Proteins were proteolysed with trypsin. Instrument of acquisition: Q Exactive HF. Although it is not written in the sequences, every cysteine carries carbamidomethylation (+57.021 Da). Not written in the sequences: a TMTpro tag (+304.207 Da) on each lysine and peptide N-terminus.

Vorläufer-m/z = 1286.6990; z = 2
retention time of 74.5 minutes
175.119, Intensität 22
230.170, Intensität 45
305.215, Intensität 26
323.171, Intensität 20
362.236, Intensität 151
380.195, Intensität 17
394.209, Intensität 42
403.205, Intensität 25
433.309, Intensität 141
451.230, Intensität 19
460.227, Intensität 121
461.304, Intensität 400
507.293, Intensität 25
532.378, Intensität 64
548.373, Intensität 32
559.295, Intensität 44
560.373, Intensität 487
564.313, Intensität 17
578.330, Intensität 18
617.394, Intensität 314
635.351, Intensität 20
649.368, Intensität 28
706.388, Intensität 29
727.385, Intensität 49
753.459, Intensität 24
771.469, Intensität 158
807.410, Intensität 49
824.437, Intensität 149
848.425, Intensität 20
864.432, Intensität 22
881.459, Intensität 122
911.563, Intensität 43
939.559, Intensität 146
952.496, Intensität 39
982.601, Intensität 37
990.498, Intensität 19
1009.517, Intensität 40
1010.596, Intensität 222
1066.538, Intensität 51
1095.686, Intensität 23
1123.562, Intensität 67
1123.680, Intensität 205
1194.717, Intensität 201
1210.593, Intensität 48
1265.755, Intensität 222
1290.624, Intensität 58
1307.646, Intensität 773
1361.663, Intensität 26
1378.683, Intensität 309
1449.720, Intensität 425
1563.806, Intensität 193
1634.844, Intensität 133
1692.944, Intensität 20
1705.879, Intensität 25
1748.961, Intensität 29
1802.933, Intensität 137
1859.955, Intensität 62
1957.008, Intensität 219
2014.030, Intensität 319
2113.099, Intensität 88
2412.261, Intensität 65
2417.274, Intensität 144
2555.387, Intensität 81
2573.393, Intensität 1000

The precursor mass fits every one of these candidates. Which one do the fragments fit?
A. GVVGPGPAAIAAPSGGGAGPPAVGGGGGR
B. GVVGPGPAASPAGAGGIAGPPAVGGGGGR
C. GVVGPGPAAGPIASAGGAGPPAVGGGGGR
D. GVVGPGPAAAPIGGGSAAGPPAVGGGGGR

A, peptide GVVGPGPAAIAAPSGGGAGPPAVGGGGGR. Per candidate, the matched b and y ions number 26 for A, 16 for B, 18 for C and 16 for D.

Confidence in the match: 99%
Interpreted peaks: y1 at 175.119; tag ion at 305.215; PGPA internal at 323.171; b1 at 362.236; PGPAA internal at 394.209; y5 at 403.205; a2 at 433.309; y6 at 460.227; b2 at 461.304; PGPAAI internal at 507.293; a3 at 532.378; y7 at 559.295; b3 at 560.373; b4 at 617.394; y9 at 727.385; b6-H2O at 753.459; b6 at 771.469; y10-NH3 at 807.410; y10 at 824.437; y11-NH3 at 864.432; y11 at 881.459; a8 at 911.563; b8 at 939.559; y12 at 952.496; a9 at 982.601; y13 at 1009.517; b9 at 1010.596; y14 at 1066.538; a10 at 1095.686; y15 at 1123.562; b10 at 1123.680; b11 at 1194.717; y16 at 1210.593; b12 at 1265.755; y17-NH3 at 1290.624; y17 at 1307.646; y18-NH3 at 1361.663; y18 at 1378.683; y19 at 1449.720; b19 at 1748.961